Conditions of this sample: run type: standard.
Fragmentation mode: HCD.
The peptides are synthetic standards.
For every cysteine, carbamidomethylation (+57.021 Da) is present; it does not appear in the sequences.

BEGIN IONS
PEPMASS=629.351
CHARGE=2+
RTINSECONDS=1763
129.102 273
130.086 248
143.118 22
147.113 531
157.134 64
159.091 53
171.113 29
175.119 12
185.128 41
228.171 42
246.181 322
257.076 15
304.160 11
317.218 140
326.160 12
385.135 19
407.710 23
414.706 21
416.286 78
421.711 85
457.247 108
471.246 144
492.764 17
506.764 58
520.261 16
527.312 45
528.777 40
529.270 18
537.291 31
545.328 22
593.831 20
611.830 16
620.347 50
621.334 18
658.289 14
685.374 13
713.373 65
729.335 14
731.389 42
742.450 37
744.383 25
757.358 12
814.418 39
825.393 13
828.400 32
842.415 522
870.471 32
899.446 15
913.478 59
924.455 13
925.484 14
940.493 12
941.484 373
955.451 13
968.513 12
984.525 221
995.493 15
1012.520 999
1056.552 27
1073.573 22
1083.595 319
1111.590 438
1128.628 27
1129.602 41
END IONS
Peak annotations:
y1 +K: 147.113
y2 +V: 246.181
y3 +A: 317.218
y4 +V: 416.286
y5 +E: 545.328
y7 +GE: 731.389
y9 +WR: 1073.573
y9²⁺: 537.291
y10²⁺ +L: 593.831
b2 +AL: 185.128
b4 +WR: 527.312
b6 +GE: 713.373
b7 +E: 842.415
b7²⁺: 421.711
b8 +V: 941.484
b8²⁺: 471.246
b9 +A: 1012.520
b9²⁺: 506.764
b10 +V: 1111.590
y1-H2O: 129.102
y1-NH3: 130.086
y2-H2O: 228.171
y8-NH3: 870.471
y9-NH3: 1056.552
y9-NH3²⁺: 528.777
b7-NH3: 825.393
b8-NH3: 924.455
b9-NH3: 995.493
a2: 157.134
a6: 685.374
a7: 814.418
a9: 984.525
a10: 1083.595
p-H2O²⁺: 620.347
int(VA-CO): 143.118
int(VA): 171.113
Imm-W: 159.091
Top candidate: ALWRGEEVAVK
Chance of being right: 0.99
Modified residues: none; Formula: C57H92N16O16; Explained intensity: 90%; Measured neutral mass: 1256.687 Da; Order not fixed by the main ion series: W3-R4, G5-E6